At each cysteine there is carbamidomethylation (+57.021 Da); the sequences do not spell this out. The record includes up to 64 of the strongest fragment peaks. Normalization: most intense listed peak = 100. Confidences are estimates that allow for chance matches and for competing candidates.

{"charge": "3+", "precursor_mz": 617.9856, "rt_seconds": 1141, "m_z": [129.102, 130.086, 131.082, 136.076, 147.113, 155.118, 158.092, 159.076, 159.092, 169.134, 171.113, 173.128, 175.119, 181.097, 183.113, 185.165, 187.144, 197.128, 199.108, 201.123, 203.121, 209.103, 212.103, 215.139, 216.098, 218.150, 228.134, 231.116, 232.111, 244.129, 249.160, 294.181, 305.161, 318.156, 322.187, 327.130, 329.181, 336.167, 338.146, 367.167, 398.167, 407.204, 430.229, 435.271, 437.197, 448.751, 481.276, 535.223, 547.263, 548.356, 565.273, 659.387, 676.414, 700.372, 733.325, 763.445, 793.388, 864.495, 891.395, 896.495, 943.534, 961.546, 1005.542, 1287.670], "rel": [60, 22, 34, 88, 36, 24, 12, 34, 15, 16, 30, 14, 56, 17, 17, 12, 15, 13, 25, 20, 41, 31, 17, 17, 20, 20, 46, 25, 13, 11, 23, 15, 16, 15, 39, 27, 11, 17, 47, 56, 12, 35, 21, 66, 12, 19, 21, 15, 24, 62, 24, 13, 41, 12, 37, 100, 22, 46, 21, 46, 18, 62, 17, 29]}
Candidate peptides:
1) GTPTHAPNDPTSQILFR	99%
Calculated mass: 1850.9275 Da
Precursor error: +4.0 ppm
Matched intensity: 57%
Bond coverage: 10 of 16
Precursor neutral mass: 1850.935 Da
Annotation:
- 131.082: a2
- 158.092: y1-NH3
- 159.076: b2
- 171.113: int(TP-CO)
- 175.119: y1
- 181.097: int(TP-H2O)
- 199.108: int(TP)
- 209.103: int(HA)
- 212.103: int(PN)
- 216.098: int(SQ)
- 228.134: a3
- 305.161: y2-NH3
- 318.156: int(PTH-H2O)
- 322.187: y2
- 327.130: int(PND)
- 329.181: int(SQI)
- 336.167: int(PTH)
- 398.167: int(APND)
- 407.204: int(PTHA)
- 430.229: int(TSQI)
- 435.271: y3
- 437.197: b9-H2O^2+
- 481.276: y8^2+
- 547.263: b6-H2O
- 548.356: y4
- 565.273: b6
- 659.387: y5-NH3
- 676.414: y5
- 763.445: y6
- 864.495: y7
- 891.395: b9
- 943.534: y8-H2O
- 961.546: y8
- 1287.670: y11

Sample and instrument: Proteins were cut into peptides with trypsin. Instrument and fragmentation method: Q Exactive, HCD.